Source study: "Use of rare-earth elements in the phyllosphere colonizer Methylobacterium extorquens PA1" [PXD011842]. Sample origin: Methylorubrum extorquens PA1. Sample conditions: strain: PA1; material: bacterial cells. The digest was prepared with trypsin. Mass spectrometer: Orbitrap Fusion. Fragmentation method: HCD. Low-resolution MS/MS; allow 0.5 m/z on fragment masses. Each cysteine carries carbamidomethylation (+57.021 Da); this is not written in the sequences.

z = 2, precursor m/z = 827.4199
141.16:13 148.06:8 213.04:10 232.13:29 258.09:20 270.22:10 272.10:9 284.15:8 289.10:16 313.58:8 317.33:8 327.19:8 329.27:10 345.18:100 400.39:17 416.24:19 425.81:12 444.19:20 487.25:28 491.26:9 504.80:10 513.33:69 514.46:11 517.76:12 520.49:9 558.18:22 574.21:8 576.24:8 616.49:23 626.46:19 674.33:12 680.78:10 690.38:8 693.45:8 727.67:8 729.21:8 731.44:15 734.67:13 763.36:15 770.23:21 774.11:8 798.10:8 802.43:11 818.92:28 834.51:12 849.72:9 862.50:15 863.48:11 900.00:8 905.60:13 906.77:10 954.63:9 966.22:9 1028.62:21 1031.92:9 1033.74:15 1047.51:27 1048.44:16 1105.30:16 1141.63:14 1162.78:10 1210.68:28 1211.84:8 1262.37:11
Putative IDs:
1. DAAAEYQAAHIPGAIR (near certain, 99%)
PTMs: none
Theoretical neutral mass: 1652.8271 Da
Error: -1.1 ppm
Bonds covered: 11 of 15
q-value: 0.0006
Taxon: Methylorubrum extorquens
Observed mass: 1652.825 Da
Stretches of unproven order: E5-Y6, G13-R16
Annotated peaks:
m/z 513.33: y5
m/z 1028.62: b10
m/z 770.23: y15²⁺
m/z 258.09: b3
m/z 416.24: y4
m/z 626.46: y6
m/z 1033.74: y10
m/z 763.36: y7
m/z 1141.63: b11
m/z 734.67: y14²⁺
m/z 905.60: y9
m/z 834.51: y8
m/z 514.46: y5 13C
m/z 802.43: b8-H2O
m/z 270.22: y2-H2O
m/z 329.27: b4